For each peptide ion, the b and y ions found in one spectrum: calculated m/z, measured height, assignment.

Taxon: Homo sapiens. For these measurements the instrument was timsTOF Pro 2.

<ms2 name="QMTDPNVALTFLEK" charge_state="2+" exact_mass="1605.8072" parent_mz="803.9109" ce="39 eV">
<mz_array>821.477 1131.641 637.356 750.440 536.308 389.239 476.181 1246.668 1347.715 276.155 786.345 920.545 361.154 1034.588 857.382 260.106 573.234 687.277 1218.582 970.466 1331.666 1071.514 1478.756</mz_array>
<intensity_array>1000 682 658 589 416 337 336 315 299 260 222 217 213 169 124 123 102 95 78 75 70 64 46</intensity_array>
<label>"y7" "y10" "y5" "y6" "y4" "y3" "b4" "y11" "y12" "y2" "b7" "y8" "b3" "y9" "b8" "b2" "b5" "b6" "b11" "b9" "b12" "b10" "y13"</label>
</ms2>

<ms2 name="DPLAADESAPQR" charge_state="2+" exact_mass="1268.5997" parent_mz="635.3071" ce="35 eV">
<mz_array>400.230 873.406 944.443 213.087 802.369 468.245 326.171 687.342 397.208 558.299 712.315 583.272 1057.527 471.267</mz_array>
<intensity_array>1000 842 754 614 532 509 479 479 462 351 322 310 222 205</intensity_array>
<label>"y3" "y8" "y9" "b2" "y7" "b5" "b3" "y6" "b4" "y5" "b7" "b6" "y10" "y4"</label>
</ms2>

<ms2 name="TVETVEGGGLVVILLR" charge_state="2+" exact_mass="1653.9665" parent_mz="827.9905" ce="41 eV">
<mz_array>659.325 613.440 530.282 1224.767 514.371 996.656 1454.858 330.166 431.214 939.635 712.508 882.614 1141.610 1125.699 825.592 1042.542 716.346 830.389</mz_array>
<intensity_array>1000 755 667 667 600 600 600 556 556 556 511 511 344 333 256 233 222 211</intensity_array>
<label>"b6" "y5" "b5" "y12" "y4" "y10" "y14" "b3" "b4" "y9" "y6" "y8" "b12" "y11" "y7" "b11" "b7" "b9"</label>
</ms2>